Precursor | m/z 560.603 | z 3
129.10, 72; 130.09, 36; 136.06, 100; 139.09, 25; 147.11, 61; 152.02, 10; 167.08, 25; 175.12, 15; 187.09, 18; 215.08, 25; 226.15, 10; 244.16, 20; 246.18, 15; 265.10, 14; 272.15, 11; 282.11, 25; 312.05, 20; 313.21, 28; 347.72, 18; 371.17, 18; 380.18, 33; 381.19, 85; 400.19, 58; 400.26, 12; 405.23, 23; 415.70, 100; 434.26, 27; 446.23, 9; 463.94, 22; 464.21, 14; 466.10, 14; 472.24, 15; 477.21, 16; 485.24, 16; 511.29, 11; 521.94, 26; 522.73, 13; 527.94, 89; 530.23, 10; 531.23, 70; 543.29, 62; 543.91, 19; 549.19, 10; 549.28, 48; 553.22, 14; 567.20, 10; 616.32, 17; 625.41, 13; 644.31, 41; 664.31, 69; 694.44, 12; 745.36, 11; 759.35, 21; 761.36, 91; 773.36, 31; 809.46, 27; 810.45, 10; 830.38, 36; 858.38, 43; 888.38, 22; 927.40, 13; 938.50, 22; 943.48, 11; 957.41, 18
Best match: RAGDMLEDS(+79.97)PKRPK
Reliability: 99%
Formula: C66H115N22O25PS
Explained intensity: 38%
Bonds covered: 9 of 13
Protein match: Hepatoma-derived growth factor (Hdgf, Q8VHK7)
Protein positions: 157-170
Species: Rattus norvegicus
Measured neutral mass: 1678.787 Da
Marked peaks: 129.10 is y1-H2O | 130.09 is y1-NH3 | 147.11 is y1 | 226.15 is y2-H2O | 244.16 is y2 | 313.21 is y5++ | 347.72 is y6-H3PO4++ | 400.19 is b4 | 400.26 is y3 | 405.23 is y7-H3PO4++ | 527.94 is precursor-H3PO4+++ | 531.23 is b5 | 616.32 is a6 | 625.41 is y5 | 644.31 is b6 | 694.44 is y6-H3PO4 | 745.36 is a7 | 773.36 is b7 | 809.46 is y7-H3PO4 | 888.38 is b8 | 938.50 is y8-H3PO4 | 957.41 is b9-H3PO4

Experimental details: Species in the dataset: Macaca mulatta and Rattus norvegicus. The study develops an antibody-free, single-shot LC-MS/MS method to profile phosphorylation across the whole heat-stable tau protein, first in young versus aged rat frontal cortex and then in rhesus macaque prefrontal cortex. Macaques of different ages, young (<18 years) and aged (>18 years), including an aged animal with known low tau phosphorylation, were analysed. Each sample was run as total lysate and after TiO2 phosphopeptide enrichment, using either DTT or TCEP reduction. Digestion was done with trypsin. Run on Q Exactive.